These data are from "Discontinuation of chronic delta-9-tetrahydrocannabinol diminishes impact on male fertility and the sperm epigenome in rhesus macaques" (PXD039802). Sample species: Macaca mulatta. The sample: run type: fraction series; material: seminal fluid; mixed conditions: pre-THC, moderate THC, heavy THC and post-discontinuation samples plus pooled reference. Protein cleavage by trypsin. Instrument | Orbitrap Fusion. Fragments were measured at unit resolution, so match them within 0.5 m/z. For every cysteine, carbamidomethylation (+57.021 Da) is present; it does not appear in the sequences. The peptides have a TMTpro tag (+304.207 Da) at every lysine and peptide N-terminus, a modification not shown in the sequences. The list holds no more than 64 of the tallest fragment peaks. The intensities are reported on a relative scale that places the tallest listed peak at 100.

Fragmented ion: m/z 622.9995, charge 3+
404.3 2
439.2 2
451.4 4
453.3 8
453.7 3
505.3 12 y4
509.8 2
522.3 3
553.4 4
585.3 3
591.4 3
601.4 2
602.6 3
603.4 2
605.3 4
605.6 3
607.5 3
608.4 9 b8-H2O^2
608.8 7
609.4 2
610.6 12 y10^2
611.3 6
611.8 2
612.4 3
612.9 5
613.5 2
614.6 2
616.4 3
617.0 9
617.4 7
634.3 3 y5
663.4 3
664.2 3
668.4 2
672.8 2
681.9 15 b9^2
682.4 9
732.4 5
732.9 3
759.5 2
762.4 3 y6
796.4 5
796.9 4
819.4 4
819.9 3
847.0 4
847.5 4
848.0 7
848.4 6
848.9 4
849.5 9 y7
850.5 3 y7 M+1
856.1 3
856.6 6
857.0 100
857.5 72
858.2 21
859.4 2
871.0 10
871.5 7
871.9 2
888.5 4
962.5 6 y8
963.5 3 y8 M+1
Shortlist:
* VSREELSQETQTR (prob. 99%)
Chemical formula: C70[13C]7H132N22[15N]2O29 | Mass error: -0.0 ppm | Order not fixed by the main ion series: V1-R3, T10-R13